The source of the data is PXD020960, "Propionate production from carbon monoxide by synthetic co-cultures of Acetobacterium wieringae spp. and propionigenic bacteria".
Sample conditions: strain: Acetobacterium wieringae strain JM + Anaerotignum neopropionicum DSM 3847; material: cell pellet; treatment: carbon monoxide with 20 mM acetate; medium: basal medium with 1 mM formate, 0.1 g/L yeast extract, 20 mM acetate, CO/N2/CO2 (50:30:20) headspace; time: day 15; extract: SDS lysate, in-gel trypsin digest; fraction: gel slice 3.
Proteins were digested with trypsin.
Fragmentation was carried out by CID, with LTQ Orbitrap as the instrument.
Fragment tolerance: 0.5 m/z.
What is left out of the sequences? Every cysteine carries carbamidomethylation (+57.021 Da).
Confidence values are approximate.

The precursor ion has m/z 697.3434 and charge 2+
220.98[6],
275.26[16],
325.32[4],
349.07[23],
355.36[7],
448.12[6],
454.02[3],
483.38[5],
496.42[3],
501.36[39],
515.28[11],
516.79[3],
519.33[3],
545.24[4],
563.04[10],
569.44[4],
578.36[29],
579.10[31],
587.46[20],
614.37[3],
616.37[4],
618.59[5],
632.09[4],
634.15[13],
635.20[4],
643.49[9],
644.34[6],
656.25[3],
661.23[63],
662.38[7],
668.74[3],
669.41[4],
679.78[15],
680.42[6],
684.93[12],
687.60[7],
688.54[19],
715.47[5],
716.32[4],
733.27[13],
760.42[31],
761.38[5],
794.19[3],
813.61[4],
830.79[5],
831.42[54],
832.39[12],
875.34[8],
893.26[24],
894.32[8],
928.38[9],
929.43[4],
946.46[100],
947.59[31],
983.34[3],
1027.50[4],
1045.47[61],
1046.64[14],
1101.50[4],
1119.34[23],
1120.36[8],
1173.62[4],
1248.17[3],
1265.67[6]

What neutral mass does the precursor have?
Taking the proton mass 1.00728 off the m/z and then multiplying by 2 gives 1392.672 Da.

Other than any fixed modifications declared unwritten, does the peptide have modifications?
No modification to report.

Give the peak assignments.
275.26	y2 +KK
501.36	y4 +PE
661.23	y5 +C
760.42	y6 +V
831.42	y7 +A
946.46	y8 +D
1045.47	y9 +V
1173.62	y10 +Q
587.46	y10^2
668.74	y11^2 +Y
220.98	b2 +GY
349.07	b3 +Q
448.12	b4 +V
563.04	b5 +D
634.15	b6 +A
733.27	b7 +V
893.26	b8 +C
1119.34	b10 +PE
928.38	y8-18
1027.50	y9-18
578.36	y10-18^2
545.24	b5-18
875.34	b8-18
1101.50	b10-18
688.54	precursor-18^2
635.20	b6 M+1
662.38	y5 M+1
761.38	y6 M+1
832.39	y7 M+1
894.32	b8 M+1
947.59	y8 M+1
1046.64	y9 M+1
1120.36	b10 M+1

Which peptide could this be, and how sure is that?
GYQVDAVCPEKK
Certainty: 99%

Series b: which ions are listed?
b2, b3, b4, b5, b6, b7, b8 and b10.

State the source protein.
Putative cysteine protease YraA (yraA, A0A136WDE8, Anaerotignum neopropionicum), residues 29 to 40.

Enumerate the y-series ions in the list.
y2, y4, y5, y6, y7, y8, y9, y10 and y11.